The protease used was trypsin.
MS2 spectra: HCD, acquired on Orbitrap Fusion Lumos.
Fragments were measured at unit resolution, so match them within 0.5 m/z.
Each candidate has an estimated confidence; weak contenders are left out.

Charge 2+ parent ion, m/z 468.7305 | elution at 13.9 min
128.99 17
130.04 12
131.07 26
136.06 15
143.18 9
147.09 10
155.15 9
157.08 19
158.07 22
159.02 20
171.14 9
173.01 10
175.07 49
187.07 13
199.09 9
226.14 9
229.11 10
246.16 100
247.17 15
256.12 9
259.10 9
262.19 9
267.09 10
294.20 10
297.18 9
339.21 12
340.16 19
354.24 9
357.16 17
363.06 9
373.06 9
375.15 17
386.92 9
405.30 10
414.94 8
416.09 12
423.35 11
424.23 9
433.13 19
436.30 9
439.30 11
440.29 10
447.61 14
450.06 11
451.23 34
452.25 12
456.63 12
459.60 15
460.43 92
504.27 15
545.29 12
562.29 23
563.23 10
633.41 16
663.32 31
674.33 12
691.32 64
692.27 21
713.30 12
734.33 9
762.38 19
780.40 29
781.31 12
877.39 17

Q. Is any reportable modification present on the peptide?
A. No modifications to list.

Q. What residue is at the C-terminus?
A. It is arginine (R).

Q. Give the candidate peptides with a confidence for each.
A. RFEEEAR
Assignment confidence: 0.99

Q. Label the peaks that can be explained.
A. 246.16 is y2, 691.32 is b5, 175.07 is y1, 663.32 is a5, 780.40 is y6, 562.29 is b4, 158.07 is y1-NH3, 692.27 is b5 13C, 762.38 is b6, 433.13 is b3, 157.08 is y1-H2O, 375.15 is y3, 633.41 is y5, 504.27 is y4, 781.31 is y6 13C, 674.33 is b5-NH3, 545.29 is b4-NH3, 229.11 is y2-NH3, 563.23 is b4 13C, 405.30 is a3

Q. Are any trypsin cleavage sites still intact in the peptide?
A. 1 skipped, after R1.

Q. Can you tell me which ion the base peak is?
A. The peak at m/z 246.16 is y2: the last 2 residues (AR), charge 1+.

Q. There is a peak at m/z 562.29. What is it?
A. The peak at m/z 562.29 is the ion b4, which here means the first 4 residues (RFEE), charge 1+.

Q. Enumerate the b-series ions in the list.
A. b3, b4, b5 and b6.